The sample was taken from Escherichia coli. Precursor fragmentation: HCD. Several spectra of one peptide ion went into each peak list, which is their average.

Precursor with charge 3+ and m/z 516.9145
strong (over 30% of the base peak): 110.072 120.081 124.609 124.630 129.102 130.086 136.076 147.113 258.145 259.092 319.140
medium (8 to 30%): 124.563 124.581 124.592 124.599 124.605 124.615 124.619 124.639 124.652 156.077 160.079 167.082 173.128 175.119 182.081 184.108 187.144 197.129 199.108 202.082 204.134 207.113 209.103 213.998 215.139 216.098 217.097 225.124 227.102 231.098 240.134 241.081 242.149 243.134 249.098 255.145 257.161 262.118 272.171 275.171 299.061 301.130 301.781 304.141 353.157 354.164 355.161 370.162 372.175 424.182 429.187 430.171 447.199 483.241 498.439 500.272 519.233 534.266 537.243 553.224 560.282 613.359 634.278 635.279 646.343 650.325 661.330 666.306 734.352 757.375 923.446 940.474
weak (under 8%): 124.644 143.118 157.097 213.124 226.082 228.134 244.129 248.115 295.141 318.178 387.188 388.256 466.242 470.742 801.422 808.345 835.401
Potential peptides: {"FNPEQVTVSNDNGK": "90%"}
Mods: none
Calculated mass: 1547.7216 Da
From protein: Nicotinate phosphoribosyltransferase (pncB, P18133)
Interpreted peaks:
mz,ion
147.11,y1+
204.13,y2+
318.18,y3+
634.28,y6+
262.12,b2+
129.10,y1-H2O+
130.09,y1-NH3+
120.08,imm(F)